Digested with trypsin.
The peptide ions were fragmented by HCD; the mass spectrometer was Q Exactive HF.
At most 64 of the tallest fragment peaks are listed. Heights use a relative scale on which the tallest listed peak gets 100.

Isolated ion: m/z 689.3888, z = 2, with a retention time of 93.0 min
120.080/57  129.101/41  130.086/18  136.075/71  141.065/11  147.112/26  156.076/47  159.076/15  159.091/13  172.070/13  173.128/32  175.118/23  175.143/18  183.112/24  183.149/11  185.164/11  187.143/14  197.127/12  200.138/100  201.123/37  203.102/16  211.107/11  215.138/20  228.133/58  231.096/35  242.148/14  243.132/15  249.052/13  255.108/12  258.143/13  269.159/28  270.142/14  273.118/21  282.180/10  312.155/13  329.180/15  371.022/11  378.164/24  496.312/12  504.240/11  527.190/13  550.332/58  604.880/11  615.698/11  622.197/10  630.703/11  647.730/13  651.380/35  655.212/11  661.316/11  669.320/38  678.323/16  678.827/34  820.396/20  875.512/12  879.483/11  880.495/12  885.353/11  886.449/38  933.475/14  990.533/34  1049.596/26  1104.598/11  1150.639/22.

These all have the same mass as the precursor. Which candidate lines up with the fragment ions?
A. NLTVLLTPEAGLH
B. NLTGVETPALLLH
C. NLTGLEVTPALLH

C fits best. In terms of matched b and y ions, the counts are 6 for A, 6 for B and 9 for C.

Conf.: 0.99
Peak labels: y1 at 156.076, y2 at 269.159, y5 at 550.332, y6 at 651.380, y8 at 879.483, y10 at 1049.596, y11 at 1150.639, b2 at 228.133, b3 at 329.180, b2-NH3 at 211.107, b3-NH3 at 312.155, a2 at 200.138, int TPA at 270.142, int PAL at 282.180, y8 M+1 at 880.495